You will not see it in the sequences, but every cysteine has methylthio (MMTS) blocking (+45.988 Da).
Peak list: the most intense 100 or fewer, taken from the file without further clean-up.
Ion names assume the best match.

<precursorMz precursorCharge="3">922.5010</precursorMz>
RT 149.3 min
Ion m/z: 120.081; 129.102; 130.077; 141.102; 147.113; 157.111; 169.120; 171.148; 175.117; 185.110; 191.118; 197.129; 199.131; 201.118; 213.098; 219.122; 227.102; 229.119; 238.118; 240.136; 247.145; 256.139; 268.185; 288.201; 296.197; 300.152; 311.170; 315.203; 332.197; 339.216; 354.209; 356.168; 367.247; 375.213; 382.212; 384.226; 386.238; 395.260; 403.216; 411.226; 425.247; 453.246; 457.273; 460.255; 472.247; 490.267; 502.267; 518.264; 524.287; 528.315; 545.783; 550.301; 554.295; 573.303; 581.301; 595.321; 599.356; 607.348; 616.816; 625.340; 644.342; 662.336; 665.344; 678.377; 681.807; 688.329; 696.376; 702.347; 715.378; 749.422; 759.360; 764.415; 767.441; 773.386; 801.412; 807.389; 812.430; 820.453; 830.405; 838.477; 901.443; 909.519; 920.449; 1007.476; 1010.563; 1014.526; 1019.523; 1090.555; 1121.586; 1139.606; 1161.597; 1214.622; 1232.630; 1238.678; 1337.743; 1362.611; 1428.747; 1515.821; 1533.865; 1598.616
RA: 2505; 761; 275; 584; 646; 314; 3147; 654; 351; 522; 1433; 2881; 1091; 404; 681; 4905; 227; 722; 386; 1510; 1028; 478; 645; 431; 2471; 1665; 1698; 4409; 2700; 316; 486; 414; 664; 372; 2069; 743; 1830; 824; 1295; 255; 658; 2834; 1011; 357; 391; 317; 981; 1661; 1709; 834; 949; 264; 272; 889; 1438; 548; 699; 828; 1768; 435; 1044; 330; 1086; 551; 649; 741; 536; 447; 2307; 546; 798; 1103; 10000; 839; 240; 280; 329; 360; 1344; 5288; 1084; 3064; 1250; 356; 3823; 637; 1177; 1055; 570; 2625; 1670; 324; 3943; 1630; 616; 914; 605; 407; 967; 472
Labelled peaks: 767.441 [y9] | 838.477 [y10] | 315.203 [y3] | 1232.630 [b13] | 1010.563 [y12] | 909.519 [y11] | 197.129 [internal-PV] | 453.246 [internal-PAAAAA] | 332.197 [b3] | 1139.606 [y13] | 120.081 [immonium F] | 296.197 [internal-PVV] | 382.212 [internal-PAAAA] | 386.238 [y4] | 311.170 [internal-AAAP] | 1161.597 [b12] | 518.264 [b5] | 1238.678 [y14] | 240.136 [internal-AAP] | 191.118 [a2] | 920.449 [b9] | 1019.523 [b10] | 1090.555 [b11] | 247.145 [internal-FV] | 457.273 [y5] | 502.267 [internal-PSAFV] | 1533.865 [y17] | 573.303 [internal-PSAFVA] | 773.386 [b8] | 528.315 [y6] | 129.102 [y1-H2O] | 384.226 [y9++] | 229.119 [internal-VE] | 599.356 [y7] | 147.113 [y1] | 1337.743 [y15] | 1428.747 [b15] | 1121.586 [y13-H2O] | 185.110 [y4-NH3++] | 702.347 [b7] | 1214.622 [b13-H2O] | 490.267 [a5] | 411.226 [y10-NH3++]
Possible identities:
#1 AFLADPSAFVAAAPVVVETAAPAAAAAPAK	99%
Molecular formula: C128H201N31O37
Bond coverage: 22 of 29
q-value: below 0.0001
From protein: Large ribosomal subunit protein uL10 (RPLP0, P47826)
Species: Gallus gallus
Measured neutral mass: 2764.481 Da
Stretches of unproven order: A1-L3, A4-D5, P6-S7, P14-V15, P22-A23, P28-A29

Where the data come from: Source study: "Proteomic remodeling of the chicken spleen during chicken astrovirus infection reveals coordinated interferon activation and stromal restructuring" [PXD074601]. Biological source: Gallus gallus. Sample conditions: strain: specific-pathogen-free White Leghorn; material: spleen; time: 4 days post-infection. Enzymatic digestion was performed using trypsin. MS used: Q Exactive.